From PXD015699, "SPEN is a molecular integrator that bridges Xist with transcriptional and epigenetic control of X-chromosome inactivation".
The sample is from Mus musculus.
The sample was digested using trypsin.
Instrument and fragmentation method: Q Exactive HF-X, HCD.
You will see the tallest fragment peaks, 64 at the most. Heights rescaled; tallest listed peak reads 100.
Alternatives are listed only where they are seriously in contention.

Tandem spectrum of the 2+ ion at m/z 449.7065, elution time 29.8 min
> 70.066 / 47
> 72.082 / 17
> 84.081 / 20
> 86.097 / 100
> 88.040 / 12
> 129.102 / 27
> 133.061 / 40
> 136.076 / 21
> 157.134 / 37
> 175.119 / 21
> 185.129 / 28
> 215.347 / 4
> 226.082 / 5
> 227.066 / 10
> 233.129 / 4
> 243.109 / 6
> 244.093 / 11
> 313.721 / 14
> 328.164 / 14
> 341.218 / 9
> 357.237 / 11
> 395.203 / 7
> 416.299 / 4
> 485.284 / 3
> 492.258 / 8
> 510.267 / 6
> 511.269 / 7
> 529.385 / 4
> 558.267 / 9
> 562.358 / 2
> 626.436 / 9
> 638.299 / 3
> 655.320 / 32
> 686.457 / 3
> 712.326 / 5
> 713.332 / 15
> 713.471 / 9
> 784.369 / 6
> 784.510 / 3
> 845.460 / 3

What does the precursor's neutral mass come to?
Using (m/z − 1.00728) × 2, the mass is 897.398 Da.

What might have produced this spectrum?
1) DQPYGRY - 0.90

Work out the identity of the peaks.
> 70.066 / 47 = P immonium
> 72.082 / 17 = none
> 84.081 / 20 = none
> 86.097 / 100 = none
> 88.040 / 12 = a1
> 129.102 / 27 = none
> 133.061 / 40 = none
> 136.076 / 21 = Y immonium
> 157.134 / 37 = none
> 175.119 / 21 = none
> 185.129 / 28 = none
> 215.347 / 4 = none
> 226.082 / 5 = b2-18
> 227.066 / 10 = b2-17
> 233.129 / 4 = none
> 243.109 / 6 = none
> 244.093 / 11 = b2
> 313.721 / 14 = none
> 328.164 / 14 = y5^2
> 341.218 / 9 = none
> 357.237 / 11 = none
> 395.203 / 7 = y3
> 416.299 / 4 = none
> 485.284 / 3 = none
> 492.258 / 8 = none
> 510.267 / 6 = none
> 511.269 / 7 = none
> 529.385 / 4 = none
> 558.267 / 9 = y4
> 562.358 / 2 = none
> 626.436 / 9 = none
> 638.299 / 3 = y5-17
> 655.320 / 32 = y5
> 686.457 / 3 = none
> 712.326 / 5 = none
> 713.332 / 15 = none
> 713.471 / 9 = none
> 784.369 / 6 = none
> 784.510 / 3 = none
> 845.460 / 3 = none
Likely interfering peptide: LASPLLKR (2+, m/z 449.30): 175.119 = y1, 185.129 = b2, 416.299 = y3, 529.385 = y4, 626.436 = y5, 713.471 = y6